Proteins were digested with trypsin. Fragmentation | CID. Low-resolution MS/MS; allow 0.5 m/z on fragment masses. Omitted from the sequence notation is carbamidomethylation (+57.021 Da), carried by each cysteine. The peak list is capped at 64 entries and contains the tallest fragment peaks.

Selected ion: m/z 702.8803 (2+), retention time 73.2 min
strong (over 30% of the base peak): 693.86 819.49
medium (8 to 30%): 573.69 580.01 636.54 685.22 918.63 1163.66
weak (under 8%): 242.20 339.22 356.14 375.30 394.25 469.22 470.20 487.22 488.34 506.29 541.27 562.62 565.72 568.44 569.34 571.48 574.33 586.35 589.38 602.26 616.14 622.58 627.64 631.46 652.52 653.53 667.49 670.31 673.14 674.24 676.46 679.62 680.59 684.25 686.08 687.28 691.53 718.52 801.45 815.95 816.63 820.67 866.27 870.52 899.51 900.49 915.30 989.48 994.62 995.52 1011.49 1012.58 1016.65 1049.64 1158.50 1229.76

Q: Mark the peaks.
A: 375.30 is y3 +TVR | 488.34 is y4 +I | 589.38 is y5 +T | 718.52 is y6 +E | 819.49 is y7 +T | 918.63 is y8 +V | 1049.64 is y9 +M | 1163.66 is y10 +N | 487.22 is b4 | 586.35 is b5 +V | 571.48 is y5-H2O | 339.22 is b3-NH3 | 470.20 is b4-NH3 | 569.34 is b5-NH3 | 670.31 is b6-NH3 | 1012.58 is b9-H2O | 693.86 is p-H2O++ | 820.67 is y7 isotope

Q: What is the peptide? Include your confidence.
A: QINMVTETITVR (confident)

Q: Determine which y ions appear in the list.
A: y3, y4, y5, y6, y7, y8, y9 and y10.

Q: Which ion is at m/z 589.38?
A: You are looking at y5 at m/z 589.38, which corresponds to the last 5 residues (TITVR), charge 1+.